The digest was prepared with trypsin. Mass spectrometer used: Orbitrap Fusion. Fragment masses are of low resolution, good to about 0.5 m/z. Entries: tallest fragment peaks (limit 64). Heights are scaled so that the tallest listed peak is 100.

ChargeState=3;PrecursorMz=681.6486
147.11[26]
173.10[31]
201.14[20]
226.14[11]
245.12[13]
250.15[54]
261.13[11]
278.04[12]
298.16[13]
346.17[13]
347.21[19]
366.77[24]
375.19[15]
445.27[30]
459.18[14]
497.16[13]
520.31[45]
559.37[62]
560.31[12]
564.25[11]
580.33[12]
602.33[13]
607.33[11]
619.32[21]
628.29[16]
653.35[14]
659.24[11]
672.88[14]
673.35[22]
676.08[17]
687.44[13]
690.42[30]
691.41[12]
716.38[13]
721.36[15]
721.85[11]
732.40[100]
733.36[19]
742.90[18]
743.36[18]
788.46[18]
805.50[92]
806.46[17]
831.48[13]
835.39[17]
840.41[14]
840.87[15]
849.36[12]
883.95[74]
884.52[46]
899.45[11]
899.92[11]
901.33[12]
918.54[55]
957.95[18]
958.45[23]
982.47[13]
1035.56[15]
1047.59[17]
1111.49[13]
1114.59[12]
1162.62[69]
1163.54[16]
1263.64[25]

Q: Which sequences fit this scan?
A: KNMEVGIC[Carbamidomethyl]GEHGGDPDSIK
P(correct): 98%

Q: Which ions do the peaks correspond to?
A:
  147.11 y1
  226.14 b2-NH3
  346.17 a3
  347.21 y3
  445.27 y4-NH3
  559.37 y5
  560.31 y5 13C
  602.33 b5
  619.32 b11-H2O^2+
  628.29 b11^2+
  659.24 b6
  721.36 y14^2+
  742.90 b14^2+
  788.46 y8
  835.39 y16^2+
  901.33 y17^2+
  957.95 y18^2+
  1111.49 y11

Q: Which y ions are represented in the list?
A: y1, y3, y5, y8, y11, y14, y16, y17 and y18.

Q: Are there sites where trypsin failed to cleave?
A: The count is 1, after K1.

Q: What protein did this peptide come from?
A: pyruvate, phosphate dikinase (Nmar_0951, A9A2D6), residues 834 to 852.